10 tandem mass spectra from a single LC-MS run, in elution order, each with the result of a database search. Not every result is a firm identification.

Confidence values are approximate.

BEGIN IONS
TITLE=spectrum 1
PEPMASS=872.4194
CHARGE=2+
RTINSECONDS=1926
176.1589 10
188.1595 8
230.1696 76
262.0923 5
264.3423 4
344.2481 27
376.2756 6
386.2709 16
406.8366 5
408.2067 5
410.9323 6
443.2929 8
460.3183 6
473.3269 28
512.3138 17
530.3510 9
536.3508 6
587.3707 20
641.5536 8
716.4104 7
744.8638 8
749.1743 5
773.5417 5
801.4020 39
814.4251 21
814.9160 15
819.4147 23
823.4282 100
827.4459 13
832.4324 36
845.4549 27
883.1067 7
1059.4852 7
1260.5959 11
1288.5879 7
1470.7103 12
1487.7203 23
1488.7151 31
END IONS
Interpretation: (+229.16)-RGS(+79.97)SSDEEGGPK(+229.16)
Confidence in the match: 50%
Alternatives: (+229.16)-RGSSS(+79.97)DEEGGPK(+229.16) (prob. 30%); (+229.16)-RGSS(+79.97)SDEEGGPK(+229.16) (prob. 20%)
The peaks do not settle the modification site.
Measured neutral mass: 1742.824 Da
Ion assignments for the first candidate: 823.4282 p-H3PO4++, 230.1696 intact tag, 801.4020 b6-H3PO4, 473.3269 y2, 845.4549 y6, 587.3707 y4, 512.3138 b3-H3PO4, 386.2709 b1, 827.4459 y6-H2O, 1260.5959 y11-H3PO4, 530.3510 y3, 443.2929 b2, 716.4104 y5, 1059.4852 b8-H3PO4, 376.2756 y1

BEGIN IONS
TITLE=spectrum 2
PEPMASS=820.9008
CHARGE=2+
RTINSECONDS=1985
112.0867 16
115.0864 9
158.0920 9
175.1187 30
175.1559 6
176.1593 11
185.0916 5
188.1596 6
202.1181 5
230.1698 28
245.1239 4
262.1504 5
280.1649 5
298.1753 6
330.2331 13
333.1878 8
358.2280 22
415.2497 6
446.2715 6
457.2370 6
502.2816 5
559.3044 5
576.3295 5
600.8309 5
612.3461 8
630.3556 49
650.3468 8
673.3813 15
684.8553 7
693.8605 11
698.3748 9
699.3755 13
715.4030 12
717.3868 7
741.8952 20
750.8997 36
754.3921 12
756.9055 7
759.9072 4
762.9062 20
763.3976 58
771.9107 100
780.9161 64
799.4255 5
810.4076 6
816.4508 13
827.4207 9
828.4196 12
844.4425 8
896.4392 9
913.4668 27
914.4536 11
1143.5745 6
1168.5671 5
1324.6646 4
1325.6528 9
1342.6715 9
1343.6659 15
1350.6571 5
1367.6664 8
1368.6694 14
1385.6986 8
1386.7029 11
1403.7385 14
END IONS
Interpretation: (+229.16)-QGSGRES(+79.97)PSLASR
Confidence in the match: 99%
Calculated monoisotopic mass: 1639.7882 Da | Matched intensity: 50% | Measured neutral mass: 1639.787 Da | Order not fixed by the main ion series: P8-S9
Ion assignments: 771.9107 p-H3PO4++, 630.3556 y6, 175.1187 y1, 230.1698 intact tag, 913.4668 b7-H3PO4, 358.2280 b1, 112.0867 immonium R-NH3, 699.3755 y7-H3PO4, 816.4508 a6, 330.2331 a1, 828.4196 y8-H3PO4, 715.4030 b5, 827.4207 b6-NH3, 158.0920 y1-NH3, 698.3748 b5-NH3, 333.1878 y3, 612.3461 y6-H2O, 844.4425 b6, 684.8553 b12-H3PO4++, 446.2715 y4, 415.2497 b2, 298.1753 internal-PSL, 457.2370 b7-H3PO4++, 502.2816 b3, 262.1504 y2, 559.3044 b4, 185.0916 internal-PS, 280.1649 internal-PSL-H2O, 245.1239 y2-NH3

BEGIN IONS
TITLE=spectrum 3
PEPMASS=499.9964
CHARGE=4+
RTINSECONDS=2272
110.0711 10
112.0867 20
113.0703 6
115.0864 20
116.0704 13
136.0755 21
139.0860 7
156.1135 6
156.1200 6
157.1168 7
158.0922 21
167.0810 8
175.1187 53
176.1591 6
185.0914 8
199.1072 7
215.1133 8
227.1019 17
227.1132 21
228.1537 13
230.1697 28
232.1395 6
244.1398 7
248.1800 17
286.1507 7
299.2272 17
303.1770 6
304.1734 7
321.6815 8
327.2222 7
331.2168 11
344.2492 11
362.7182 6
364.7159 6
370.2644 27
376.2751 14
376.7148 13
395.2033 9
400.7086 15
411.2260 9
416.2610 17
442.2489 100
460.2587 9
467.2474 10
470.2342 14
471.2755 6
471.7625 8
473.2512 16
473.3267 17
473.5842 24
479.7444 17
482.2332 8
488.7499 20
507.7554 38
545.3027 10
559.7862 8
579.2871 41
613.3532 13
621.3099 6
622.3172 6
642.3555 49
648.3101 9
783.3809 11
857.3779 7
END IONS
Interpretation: (+229.16)-TES(+79.97)RDVDSRPEIQR
Confidence in the match: 95%
Calculated monoisotopic mass: 1995.9578 Da | Matched intensity: 42% | Measured neutral mass: 1995.956 Da | Order not fixed by the main ion series: S3-R9
Ion assignments: 442.2489 b2-H2O, 175.1187 y1, 642.3555 y5, 507.7554 b7-H3PO4++, 230.1697 intact tag, 158.0922 y1-NH3, 112.0867 immonium R-NH3, 416.2610 y3, 400.7086 b5-H3PO4++, 470.2342 internal-SRPE, 331.2168 b1, 545.3027 y4, 460.2587 b2, 321.6815 y5++, 286.1507 y2-NH3, 303.1770 y2

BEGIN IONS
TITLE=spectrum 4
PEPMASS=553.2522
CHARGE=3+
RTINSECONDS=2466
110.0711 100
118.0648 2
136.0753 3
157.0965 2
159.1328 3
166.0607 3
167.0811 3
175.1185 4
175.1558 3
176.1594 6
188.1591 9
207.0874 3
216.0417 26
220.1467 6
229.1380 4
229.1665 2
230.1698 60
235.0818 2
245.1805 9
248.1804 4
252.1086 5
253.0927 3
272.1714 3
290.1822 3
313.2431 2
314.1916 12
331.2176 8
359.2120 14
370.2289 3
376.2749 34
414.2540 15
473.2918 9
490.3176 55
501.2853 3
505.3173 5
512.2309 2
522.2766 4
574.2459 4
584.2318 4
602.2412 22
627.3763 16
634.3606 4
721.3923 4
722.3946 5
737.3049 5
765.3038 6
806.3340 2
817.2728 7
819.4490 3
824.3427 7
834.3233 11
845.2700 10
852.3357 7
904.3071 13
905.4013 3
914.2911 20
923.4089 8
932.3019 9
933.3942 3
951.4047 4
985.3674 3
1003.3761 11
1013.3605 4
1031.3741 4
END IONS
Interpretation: (+229.16)-EY(+79.97)YS(+79.97)VHNK(+229.16)
Confidence in the match: 70%
Alternatives: (+229.16)-EY(+79.97)Y(+79.97)SVHNK(+229.16) (prob. 20%)
The peaks do not settle the modification site.
Measured neutral mass: 1656.735 Da
Ion assignments for the first candidate: 110.0711 immonium H, 230.1698 intact tag, 490.3176 y2, 376.2749 y1, 216.0417 immonium Y(ph), 602.2412 b2, 914.2911 b4-H2O, 627.3763 y3, 359.2120 b1, 904.3071 a4, 314.1916 y3++, 834.3233 b4-H3PO4, 1003.3761 a5, 932.3019 b4, 473.2918 y2-NH3, 331.2176 a1, 765.3038 b3, 252.1086 internal-HN, 737.3049 a3, 574.2459 a2, 584.2318 b2-H2O, 1031.3741 b5, 1013.3605 b5-H2O, 136.0753 immonium Y, 933.3942 b5-H3PO4

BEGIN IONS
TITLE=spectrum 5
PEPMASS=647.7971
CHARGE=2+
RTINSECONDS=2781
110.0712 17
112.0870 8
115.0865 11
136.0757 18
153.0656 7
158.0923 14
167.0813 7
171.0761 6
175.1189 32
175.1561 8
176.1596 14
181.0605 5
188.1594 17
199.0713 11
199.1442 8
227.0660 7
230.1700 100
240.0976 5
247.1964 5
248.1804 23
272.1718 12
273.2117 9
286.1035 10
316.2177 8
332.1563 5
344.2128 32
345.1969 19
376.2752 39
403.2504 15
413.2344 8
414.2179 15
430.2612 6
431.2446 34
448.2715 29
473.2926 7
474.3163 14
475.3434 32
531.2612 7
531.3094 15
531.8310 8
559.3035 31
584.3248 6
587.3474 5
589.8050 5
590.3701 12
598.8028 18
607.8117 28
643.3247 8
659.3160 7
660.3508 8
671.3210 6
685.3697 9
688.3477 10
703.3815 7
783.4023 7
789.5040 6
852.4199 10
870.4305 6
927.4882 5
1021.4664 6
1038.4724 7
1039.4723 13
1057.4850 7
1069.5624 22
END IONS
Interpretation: (+229.16)-DS(+79.97)LGTYSSR
Confidence in the match: 98%
Calculated monoisotopic mass: 1293.5805 Da | Matched intensity: 29% | Measured neutral mass: 1293.580 Da | Order not fixed by the main ion series: L3-S8
Ion assignments: 230.1700 intact tag, 175.1189 y1, 345.1969 b1, 136.0757 immonium Y, 598.8028 p-H3PO4++, 414.2179 b2-H3PO4, 158.0923 y1-NH3, 852.4199 y8-H3PO4, 685.3697 b5-H3PO4, 112.0870 immonium R-NH3, 783.4023 y7, 584.3248 b4-H3PO4, 332.1563 y3-NH3

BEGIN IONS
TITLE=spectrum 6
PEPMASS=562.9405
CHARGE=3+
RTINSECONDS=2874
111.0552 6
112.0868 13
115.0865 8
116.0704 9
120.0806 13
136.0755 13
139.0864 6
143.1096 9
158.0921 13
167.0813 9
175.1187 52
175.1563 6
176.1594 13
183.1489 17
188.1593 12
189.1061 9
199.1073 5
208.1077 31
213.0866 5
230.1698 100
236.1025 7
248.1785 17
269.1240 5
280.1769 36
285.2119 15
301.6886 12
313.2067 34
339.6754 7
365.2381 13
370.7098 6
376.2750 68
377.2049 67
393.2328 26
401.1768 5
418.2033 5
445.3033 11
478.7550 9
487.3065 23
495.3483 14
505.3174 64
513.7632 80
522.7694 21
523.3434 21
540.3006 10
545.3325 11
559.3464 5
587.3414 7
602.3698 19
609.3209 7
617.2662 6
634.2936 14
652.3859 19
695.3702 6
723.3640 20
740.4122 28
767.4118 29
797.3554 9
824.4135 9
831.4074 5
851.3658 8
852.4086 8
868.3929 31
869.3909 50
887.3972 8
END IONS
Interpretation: (+229.16)-M(+15.99)PIEDSS(+79.97)PEK(+229.16)
Confidence in the match: 65%
Alternatives: (+229.16)-M(+15.99)PIEDS(+79.97)SPEK(+229.16) (prob. 30%)
The peaks do not settle the modification site.
Measured neutral mass: 1685.800 Da
Ion assignments for the first candidate: 230.1698 intact tag, 376.2750 y1, 377.2049 b1, 505.3174 y2, 767.4118 b5-CH4SO, 487.3065 y2-H2O, 523.3434 b3-CH4SO, 602.3698 y3, 652.3859 b4-CH4SO, 301.6886 y3++, 587.3414 b3, 831.4074 b5, 559.3464 a3

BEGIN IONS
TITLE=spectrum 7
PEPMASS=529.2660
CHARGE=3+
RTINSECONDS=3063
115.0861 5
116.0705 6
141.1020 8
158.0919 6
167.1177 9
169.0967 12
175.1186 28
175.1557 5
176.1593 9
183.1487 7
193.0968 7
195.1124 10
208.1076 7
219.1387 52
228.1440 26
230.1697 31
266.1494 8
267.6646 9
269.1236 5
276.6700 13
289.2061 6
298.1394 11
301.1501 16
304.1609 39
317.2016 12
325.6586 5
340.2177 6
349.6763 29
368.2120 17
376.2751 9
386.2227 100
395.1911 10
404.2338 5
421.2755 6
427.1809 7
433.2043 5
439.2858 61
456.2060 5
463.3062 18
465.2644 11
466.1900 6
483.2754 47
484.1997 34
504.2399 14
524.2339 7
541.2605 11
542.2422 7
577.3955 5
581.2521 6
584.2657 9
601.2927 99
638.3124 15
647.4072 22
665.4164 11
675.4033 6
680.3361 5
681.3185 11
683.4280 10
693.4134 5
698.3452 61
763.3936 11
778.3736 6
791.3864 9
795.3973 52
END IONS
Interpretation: (+229.16)-SS(+79.97)PPLPPPAEER
Confidence in the match: 98%
Calculated monoisotopic mass: 1584.7752 Da | Matched intensity: 66% | Measured neutral mass: 1584.776 Da | Order not fixed by the main ion series: P4-L5
Ion assignments: 386.2227 b2-H3PO4, 601.2927 y5, 698.3452 y6, 795.3973 y7, 483.2754 b3-H3PO4, 304.1609 y2, 484.1997 b2, 230.1697 intact tag, 349.6763 y6++, 175.1186 y1, 301.1501 y5++, 504.2399 y4, 169.0967 internal-PA, 317.2016 b1, 298.1394 internal-PAE, 681.3185 y6-NH3, 763.3936 a5, 395.1911 internal-PPAE, 195.1124 internal-PP, 791.3864 b5, 584.2657 y5-NH3, 167.1177 internal-PP-CO, 141.1020 internal-PA-CO, 266.1494 internal-PPA, 524.2339 internal-PPAEE, 427.1809 internal-PAEE, 581.2521 b3, 289.2061 a1, 466.1900 b2-H2O, 778.3736 y7-NH3, 158.0919 y1-NH3, 693.4134 b5-H3PO4, 433.2043 y3, 680.3361 y6-H2O, 456.2060 a2

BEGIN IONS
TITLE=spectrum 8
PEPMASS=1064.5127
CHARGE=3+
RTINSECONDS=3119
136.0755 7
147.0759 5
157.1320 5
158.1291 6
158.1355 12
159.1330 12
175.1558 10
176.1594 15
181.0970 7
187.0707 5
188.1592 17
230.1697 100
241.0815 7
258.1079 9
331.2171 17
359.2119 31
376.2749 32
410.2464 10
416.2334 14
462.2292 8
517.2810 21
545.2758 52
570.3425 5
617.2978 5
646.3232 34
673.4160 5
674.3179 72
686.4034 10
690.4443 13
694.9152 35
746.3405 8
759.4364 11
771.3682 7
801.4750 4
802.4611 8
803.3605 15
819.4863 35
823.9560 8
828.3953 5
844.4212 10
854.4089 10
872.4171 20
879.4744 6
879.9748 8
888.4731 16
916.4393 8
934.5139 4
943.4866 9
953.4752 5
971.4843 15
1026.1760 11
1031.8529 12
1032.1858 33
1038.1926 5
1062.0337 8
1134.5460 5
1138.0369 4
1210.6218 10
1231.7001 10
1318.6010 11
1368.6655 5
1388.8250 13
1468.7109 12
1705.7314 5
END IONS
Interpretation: (+229.16)-EGEEPTVYS(+79.97)DEEEPK(+229.16)DESARK(+229.16)
Confidence in the match: 99%
Calculated monoisotopic mass: 3190.5163 Da | Matched intensity: 79% | Measured neutral mass: 3190.516 Da | Order not fixed by the main ion series: S9-D10, P14-K15, S18-R20
Ion assignments: 230.1697 intact tag, 674.3179 b4, 545.2758 b3, 694.9152 y8++, 819.4863 y5, 646.3232 a4, 1032.1858 p-H3PO4+++ 13C, 376.2749 y1, 359.2119 b1, 517.2810 a3, 872.4171 b6, 331.2171 a1, 888.4731 y11++, 971.4843 b7, 416.2334 b2, 690.4443 y4, 1388.8250 y8, 1031.8529 p-H3PO4+++, 759.4364 y9++, 1318.6010 b10-H3PO4, 686.4034 y8-NH3++, 410.2464 y5++, 854.4089 b6-H2O, 1210.6218 y17-H3PO4++, 844.4212 a6, 943.4866 a7, 802.4611 y5-NH3, 823.9560 y10++, 879.9748 y11-H2O++ 13C, 1062.0337 y14-H3PO4++, 136.0755 immonium Y, 771.3682 b5, 879.4744 y11-H2O++, 570.3425 internal-PK(+229.16)D, 1134.5460 b8, 953.4752 b7-H2O, 1705.7314 b13-H3PO4, 187.0707 internal-GE, 673.4160 y4-NH3, 934.5139 y6, 801.4750 y5-H2O, 1138.0369 b16-H3PO4++

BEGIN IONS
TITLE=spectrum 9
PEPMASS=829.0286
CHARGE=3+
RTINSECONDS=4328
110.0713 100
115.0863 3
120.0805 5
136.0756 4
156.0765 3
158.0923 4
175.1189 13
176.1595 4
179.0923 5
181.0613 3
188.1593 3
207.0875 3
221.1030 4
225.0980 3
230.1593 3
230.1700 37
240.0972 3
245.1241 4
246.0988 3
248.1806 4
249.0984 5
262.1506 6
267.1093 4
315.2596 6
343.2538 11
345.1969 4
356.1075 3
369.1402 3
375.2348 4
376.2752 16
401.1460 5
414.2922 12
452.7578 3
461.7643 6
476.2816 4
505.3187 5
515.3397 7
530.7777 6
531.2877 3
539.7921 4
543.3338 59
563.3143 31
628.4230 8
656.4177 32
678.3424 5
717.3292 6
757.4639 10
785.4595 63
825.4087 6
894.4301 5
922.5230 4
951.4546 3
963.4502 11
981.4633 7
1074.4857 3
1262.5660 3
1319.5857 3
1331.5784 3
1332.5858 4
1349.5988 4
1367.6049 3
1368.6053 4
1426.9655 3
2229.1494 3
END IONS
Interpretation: (+229.16)-LAEIEHS(+79.97)STESS(+79.97)FDSTLSR
Confidence in the match: 40%
Alternatives: (+229.16)-LAEIEHSS(+79.97)TESS(+79.97)FDSTLSR (prob. 35%); (+229.16)-LAEIEHS(+79.97)STES(+79.97)SFDSTLSR (prob. 10%); (+229.16)-LAEIEHSS(+79.97)TES(+79.97)SFDSTLSR (prob. 5%)
The peaks do not settle the modification site.
Measured neutral mass: 2484.064 Da
Ion assignments for the first candidate: 110.0713 immonium H, 785.4595 b5, 543.3338 b3, 230.1700 intact tag, 656.4177 b4, 563.3143 y5, 175.1189 y1, 414.2922 b2, 343.2538 b1, 757.4639 a5, 628.4230 a4, 981.4633 y9-H3PO4, 515.3397 a3, 262.1506 y2, 461.7643 b6++, 825.4087 y7, 315.2596 a1, 120.0805 immonium F, 249.0984 internal-EH-H2O, 894.4301 y8-H3PO4, 678.3424 y6, 158.0923 y1-NH3, 267.1093 internal-EH, 922.5230 b6, 245.1241 y2-NH3, 375.2348 y3, 476.2816 y4, 539.7921 b8-H3PO4++, 452.7578 b6-H2O++

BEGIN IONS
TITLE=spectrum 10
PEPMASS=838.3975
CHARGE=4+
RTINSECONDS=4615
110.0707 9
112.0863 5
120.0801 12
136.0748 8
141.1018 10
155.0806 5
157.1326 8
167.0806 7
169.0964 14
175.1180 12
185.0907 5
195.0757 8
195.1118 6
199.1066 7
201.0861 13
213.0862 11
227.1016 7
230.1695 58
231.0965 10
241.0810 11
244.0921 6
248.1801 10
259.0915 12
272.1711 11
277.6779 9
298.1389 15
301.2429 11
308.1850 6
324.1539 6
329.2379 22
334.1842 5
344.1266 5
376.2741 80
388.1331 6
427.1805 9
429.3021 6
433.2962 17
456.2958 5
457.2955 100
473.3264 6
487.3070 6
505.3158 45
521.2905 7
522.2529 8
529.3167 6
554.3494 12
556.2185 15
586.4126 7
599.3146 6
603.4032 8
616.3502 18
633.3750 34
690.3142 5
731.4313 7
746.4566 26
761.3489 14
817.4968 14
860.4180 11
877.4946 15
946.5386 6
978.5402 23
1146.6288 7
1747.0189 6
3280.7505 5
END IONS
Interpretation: (+229.16)-VQPPPETPAEEEMET(+79.97)ETEAEALQEK(+229.16)
Confidence in the match: 55%
Alternatives: (+229.16)-VQPPPETPAEEEMETET(+79.97)EAEALQEK(+229.16) (prob. 45%)
The peaks do not settle the modification site.
Measured neutral mass: 3349.561 Da
Ion assignments for the first candidate: 457.2955 b2, 376.2741 y1, 230.1695 intact tag, 505.3158 y2, 633.3750 y3, 746.4566 y4, 978.5402 b7, 329.2379 b1, 616.3502 y3-NH3, 877.4946 b6, 298.1389 internal-PAE, 556.2185 internal-PAEEE, 169.0964 internal-PA, 817.4968 y5, 201.0861 internal-AE, 554.3494 b3, 259.0915 internal-EE, 301.2429 a1, 241.0810 internal-EE-H2O, 213.0862 internal-ET-H2O, 860.4180 y13-H3PO4++, 231.0965 internal-ET, 141.1018 internal-PA-CO, 427.1805 internal-PAEE, 522.2529 internal-PPPET, 1146.6288 b9, 227.1016 internal-PE, 199.1066 internal-TP, 731.4313 b5-NH3, 308.1850 y3-H2O++, 195.1118 internal-PP, 429.3021 a2, 324.1539 internal-PPE, 388.1331 internal-EEE, 487.3070 y2-H2O, 946.5386 y6

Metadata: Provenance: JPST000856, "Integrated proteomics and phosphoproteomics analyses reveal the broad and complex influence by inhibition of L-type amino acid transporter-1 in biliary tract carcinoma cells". The sample derives from Homo sapiens. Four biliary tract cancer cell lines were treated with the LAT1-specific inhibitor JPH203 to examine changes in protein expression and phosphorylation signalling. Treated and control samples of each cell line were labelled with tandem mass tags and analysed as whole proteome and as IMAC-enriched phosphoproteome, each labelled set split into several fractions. The sample: strain: KKU-213; material: biliary tract cancer cells; extract: IMAC phosphopeptide enrichment. Protease for the digest: trypsin. Spectra were acquired on Q Exactive.